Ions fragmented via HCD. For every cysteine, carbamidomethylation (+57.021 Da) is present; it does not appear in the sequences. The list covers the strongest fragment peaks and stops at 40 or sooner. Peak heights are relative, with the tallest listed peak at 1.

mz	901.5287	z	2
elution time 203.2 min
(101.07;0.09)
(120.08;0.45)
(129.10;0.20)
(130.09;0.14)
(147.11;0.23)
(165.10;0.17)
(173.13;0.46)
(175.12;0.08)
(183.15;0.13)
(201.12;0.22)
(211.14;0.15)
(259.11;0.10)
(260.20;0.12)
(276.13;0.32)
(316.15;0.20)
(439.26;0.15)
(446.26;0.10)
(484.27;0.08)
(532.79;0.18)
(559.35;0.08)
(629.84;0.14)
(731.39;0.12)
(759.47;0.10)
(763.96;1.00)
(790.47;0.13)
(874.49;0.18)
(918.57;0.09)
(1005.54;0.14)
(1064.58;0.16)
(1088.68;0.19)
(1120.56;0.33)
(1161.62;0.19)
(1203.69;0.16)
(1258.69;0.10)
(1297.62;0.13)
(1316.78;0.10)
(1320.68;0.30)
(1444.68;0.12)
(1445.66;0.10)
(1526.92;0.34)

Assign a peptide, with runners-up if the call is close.
FQPLLDGLKSGTTIALK - 0.99

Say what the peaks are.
{"imm Q": 101.07, "imm F": 120.08, "y1-H2O": 129.10, "y1-NH3": 130.09, "y1": 147.11, "internal-PL-CO": 183.15, "internal-PL": 211.14, "b2-NH3": 259.11, "y2": 260.20, "b2": 276.13, "internal-PLLD": 439.26, "y15 2+": 763.96, "y8": 790.47, "y9": 918.57, "y11": 1088.68, "y12": 1203.69, "y13": 1316.78, "y15": 1526.92}

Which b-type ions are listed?
b2.

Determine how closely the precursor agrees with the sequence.
Calc. m/z 901.5247, error +4.4 ppm.

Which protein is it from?
Protein diaphanous homolog 1 (DIAPH1, O60610), residues 295 to 311.